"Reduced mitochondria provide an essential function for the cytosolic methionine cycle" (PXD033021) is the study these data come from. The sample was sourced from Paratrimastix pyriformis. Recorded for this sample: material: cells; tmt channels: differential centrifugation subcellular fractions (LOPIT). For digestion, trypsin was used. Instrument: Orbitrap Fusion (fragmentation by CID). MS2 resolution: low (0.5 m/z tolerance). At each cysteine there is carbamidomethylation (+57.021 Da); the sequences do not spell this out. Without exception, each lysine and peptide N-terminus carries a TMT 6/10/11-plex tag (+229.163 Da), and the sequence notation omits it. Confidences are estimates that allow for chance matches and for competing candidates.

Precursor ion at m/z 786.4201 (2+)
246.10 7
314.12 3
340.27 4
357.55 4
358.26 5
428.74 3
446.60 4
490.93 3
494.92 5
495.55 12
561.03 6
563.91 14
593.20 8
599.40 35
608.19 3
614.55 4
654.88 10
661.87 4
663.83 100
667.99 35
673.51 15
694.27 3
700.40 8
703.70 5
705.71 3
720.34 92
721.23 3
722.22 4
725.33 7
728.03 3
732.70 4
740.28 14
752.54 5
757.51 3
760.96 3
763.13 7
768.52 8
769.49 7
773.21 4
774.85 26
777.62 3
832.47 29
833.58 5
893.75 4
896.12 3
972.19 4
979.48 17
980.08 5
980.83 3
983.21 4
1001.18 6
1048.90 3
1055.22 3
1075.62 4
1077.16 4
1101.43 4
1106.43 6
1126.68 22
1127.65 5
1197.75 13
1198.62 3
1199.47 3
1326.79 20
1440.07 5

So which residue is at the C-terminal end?
Asparagine, symbol N.

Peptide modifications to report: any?
No modifications to list.

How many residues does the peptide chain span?
The peptide has 12 residues.

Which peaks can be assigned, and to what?
- y2, 246.10
- y5, 593.20
- y6, 740.28
- b6, 832.47
- b7, 979.48
- b8, 1126.68
- b9, 1197.75
- b10, 1326.79
- y3-NH3, 358.26
- y6-H2O, 722.22
- b6 iso1, 833.58
- b8 iso1, 1127.65
- b9 iso1, 1198.62

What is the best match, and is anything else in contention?
FIADGVFFAELN
Confidence: almost certain
Next best: none found

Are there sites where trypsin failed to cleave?
None were missed.

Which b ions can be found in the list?
b6, b7, b8, b9 and b10.